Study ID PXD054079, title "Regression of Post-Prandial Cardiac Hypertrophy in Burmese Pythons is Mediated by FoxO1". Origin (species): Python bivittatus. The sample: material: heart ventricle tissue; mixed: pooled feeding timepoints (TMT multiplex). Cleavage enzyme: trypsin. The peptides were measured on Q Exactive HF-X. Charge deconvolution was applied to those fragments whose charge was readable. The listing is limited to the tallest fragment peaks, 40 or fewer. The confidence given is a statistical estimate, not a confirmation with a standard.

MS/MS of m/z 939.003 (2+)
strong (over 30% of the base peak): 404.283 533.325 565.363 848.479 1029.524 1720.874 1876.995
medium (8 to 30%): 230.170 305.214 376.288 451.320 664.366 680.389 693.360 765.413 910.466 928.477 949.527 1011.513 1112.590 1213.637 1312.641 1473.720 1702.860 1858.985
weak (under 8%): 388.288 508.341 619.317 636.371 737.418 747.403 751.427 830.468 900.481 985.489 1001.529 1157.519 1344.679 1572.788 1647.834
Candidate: [TMTpro]-VEMTYTPADGGK[TMTpro] [99%]
Elemental formula: C70[13C]14H135N15[15N]4O26S
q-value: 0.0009
Protein match: Isocitrate dehydrogenase [NADP] (IDH1, A0A9F2QTM8)
Protein positions: 152-163
Organism: Python bivittatus
Measured neutral mass: 1875.991 Da
Residues the ladder does not order: none
Fragment assignments: y(1) at 451.320, y(2) at 508.341, y(3) at 565.363, y(4) at 680.389, y(5) at 751.427, y(6) at 848.479, y(7) at 949.527, y(8) at 1112.590, y(9) at 1213.637, y(10) at 1344.679, y(11) at 1473.720, b(1) at 404.283, b(2) at 533.325, b(3) at 664.366, b(4) at 765.413, b(5) at 928.477, b(6) at 1029.524, b(9) at 1312.641, y(6)-H2O at 830.468, b(4)-H2O at 747.403, b(5)-H2O at 910.466, b(6)-H2O at 1011.513, a(1) at 376.288, a(3) at 636.371, a(4) at 737.418, a(5) at 900.481, a(6) at 1001.529, precursor at 1876.995, cleaved tag at 305.214